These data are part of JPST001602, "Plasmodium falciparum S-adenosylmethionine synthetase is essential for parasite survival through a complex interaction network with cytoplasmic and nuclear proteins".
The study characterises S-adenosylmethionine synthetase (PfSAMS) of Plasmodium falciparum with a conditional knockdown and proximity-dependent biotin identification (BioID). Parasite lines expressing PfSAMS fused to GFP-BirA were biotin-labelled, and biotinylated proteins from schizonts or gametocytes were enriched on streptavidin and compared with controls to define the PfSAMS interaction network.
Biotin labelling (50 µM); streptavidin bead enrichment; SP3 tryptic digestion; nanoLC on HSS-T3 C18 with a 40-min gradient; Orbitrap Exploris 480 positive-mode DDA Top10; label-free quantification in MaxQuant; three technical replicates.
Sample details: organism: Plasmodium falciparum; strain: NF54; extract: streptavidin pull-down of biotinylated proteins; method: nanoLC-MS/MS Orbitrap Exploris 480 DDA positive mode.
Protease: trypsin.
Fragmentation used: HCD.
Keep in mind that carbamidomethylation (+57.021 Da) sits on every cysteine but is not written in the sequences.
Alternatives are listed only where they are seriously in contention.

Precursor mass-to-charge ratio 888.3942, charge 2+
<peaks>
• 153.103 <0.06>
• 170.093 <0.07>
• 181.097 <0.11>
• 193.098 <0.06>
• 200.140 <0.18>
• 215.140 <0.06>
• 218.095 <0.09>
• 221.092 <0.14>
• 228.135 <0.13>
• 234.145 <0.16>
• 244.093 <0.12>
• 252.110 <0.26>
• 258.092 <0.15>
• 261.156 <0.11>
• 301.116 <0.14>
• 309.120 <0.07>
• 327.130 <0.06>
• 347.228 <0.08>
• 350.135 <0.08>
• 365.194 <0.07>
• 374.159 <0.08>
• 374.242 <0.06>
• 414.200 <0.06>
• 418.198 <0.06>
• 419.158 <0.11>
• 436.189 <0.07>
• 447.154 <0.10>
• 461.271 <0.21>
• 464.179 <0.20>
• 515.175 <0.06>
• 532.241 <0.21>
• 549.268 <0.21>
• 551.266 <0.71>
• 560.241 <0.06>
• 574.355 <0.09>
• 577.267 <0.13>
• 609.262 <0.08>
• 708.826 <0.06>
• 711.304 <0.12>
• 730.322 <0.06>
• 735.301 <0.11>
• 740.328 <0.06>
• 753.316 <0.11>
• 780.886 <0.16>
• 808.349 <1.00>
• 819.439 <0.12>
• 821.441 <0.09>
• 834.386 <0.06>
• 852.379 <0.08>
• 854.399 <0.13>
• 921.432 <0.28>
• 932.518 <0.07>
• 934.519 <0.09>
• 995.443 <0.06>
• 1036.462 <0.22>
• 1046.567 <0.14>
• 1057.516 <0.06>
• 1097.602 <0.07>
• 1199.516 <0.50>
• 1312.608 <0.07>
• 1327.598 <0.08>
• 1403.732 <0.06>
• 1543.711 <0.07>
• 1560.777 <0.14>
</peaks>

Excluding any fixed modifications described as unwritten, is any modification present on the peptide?
The answer is no.

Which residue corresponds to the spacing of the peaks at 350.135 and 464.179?
Peak-to-peak difference 114.044; matches asparagine (N), residue mass 114.043.

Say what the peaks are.
  551.27 y(4)
  711.30 y(5) +C
  808.35 y(6) +P
  921.43 y(7) +I
  1036.46 y(8) +D
  1199.52 y(9) +Y
  1312.61 y(10) +I
  221.09 b(2) +YG
  350.14 b(3) +E
  464.18 b(4) +N
  577.27 b(5) +I
  740.33 b(6) +Y
  447.15 b(4)-17
  560.24 b(5)-17
  193.10 a(2)
  549.27 a(5)
  200.14 int NI-28
  228.14 int NI
  244.09 int EN
  258.09 int PC
  301.12 int GEN
  414.20 int GENI
  515.18 int PCPC

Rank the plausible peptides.
YGENIYDIPCPCFK
Conf.: very high

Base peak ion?
The peak at m/z 808.349 belongs to y(6), i.e. the last 6 residues (PCPCFK), charge 1+.